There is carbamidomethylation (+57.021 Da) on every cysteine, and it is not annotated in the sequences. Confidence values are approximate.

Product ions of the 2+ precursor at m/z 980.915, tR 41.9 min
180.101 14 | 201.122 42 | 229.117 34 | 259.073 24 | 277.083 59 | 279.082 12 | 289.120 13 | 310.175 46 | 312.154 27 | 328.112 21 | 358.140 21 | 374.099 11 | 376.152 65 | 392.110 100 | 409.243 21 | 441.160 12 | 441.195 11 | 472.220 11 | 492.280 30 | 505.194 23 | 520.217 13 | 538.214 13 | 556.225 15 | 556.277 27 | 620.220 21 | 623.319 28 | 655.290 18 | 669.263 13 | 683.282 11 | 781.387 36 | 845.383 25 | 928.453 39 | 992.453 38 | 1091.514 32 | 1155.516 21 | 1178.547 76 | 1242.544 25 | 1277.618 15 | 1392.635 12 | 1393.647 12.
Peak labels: 310.175 is y2, 409.243 is y3, 556.277 is y4, 845.383 is y7, 992.453 is y8, 1155.516 is y9, 1242.544 is y10, 229.117 is b2, 376.152 is b3, 505.194 is b4, 620.220 is b5, 492.280 is y4-CH4SO, 623.319 is y5-CH4SO, 781.387 is y7-CH4SO, 928.453 is y8-CH4SO, 1091.514 is y9-CH4SO, 1178.547 is y10-CH4SO, 1277.618 is y11-CH4SO, 1392.635 is y12-CH4SO, 312.154 is b3-CH4SO, 358.140 is b3-H2O, 441.195 is b4-CH4SO, 556.225 is b5-CH4SO, 655.290 is b6-CH4SO, 201.122 is a2, 374.099 is M[Oxidation]ED-H2O internal, 392.110 is M[Oxidation]ED internal, 1393.647 is y12-CH4SO 13C
Suggested sequence: DLM[Oxidation]EDVSYFGTMM[Oxidation]VYK (prob. 95%)
Mods: oxidation on M3 and oxidation on M13; Elemental formula: C86H129N17O29S3; Explained intensity: 80%; Bonds covered: 11 of 15; Measured neutral mass: 1959.815 Da

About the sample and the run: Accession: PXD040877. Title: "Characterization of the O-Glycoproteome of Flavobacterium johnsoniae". The specimen is from Flavobacterium johnsoniae UW101. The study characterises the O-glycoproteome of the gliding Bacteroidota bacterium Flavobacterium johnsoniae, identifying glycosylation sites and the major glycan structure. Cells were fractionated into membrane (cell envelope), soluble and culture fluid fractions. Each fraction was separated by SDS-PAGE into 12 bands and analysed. Sample conditions: strain: UW101; material: soluble fraction; extract: SDS-PAGE gel bands, trypsin digest. Cleavage enzyme: trypsin. Data acquired on Orbitrap Fusion Lumos.